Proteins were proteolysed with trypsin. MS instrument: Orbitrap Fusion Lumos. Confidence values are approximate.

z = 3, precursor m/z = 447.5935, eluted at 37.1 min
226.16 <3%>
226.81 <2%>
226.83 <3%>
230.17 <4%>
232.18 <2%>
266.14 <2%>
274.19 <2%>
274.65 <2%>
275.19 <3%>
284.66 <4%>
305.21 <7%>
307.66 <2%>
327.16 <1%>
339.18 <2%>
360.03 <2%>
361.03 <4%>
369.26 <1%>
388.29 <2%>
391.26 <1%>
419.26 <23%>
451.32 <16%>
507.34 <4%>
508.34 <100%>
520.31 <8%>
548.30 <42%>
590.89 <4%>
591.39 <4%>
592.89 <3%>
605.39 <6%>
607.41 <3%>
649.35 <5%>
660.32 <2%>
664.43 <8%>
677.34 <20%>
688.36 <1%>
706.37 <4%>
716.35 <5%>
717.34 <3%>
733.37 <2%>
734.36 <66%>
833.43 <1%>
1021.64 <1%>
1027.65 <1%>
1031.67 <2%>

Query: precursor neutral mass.
1339.759 Da; that is (m/z − 1.00728) times 3.

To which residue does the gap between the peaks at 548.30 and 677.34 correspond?
The separation is 129.04, consistent with glutamate (E) at residue mass 129.04.

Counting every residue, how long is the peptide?
The peptide is 7 residues long.

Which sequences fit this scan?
{"(tmtpro)-NEEGVGK(tmtpro)": "secure, 99%"}

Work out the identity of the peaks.
508.34 -> y2, 734.36 -> b4, 548.30 -> b2, 419.26 -> b1, 677.34 -> b3, 451.32 -> y1, 520.31 -> a2, 664.43 -> y4, 305.21 -> whole tag, 649.35 -> a3, 716.35 -> b4-H2O, 706.37 -> a4, 607.41 -> y3, 226.16 -> y1 2+, 717.34 -> b4-NH3, 660.32 -> b3-NH3, 391.26 -> a1, 833.43 -> b5

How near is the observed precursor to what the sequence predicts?
Since the calculated m/z is 447.5937, the error works out to -0.4 ppm.

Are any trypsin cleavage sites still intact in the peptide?
None.

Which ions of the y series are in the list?
y1, y2, y3 and y4.

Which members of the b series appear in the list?
b1, b2, b3, b4 and b5.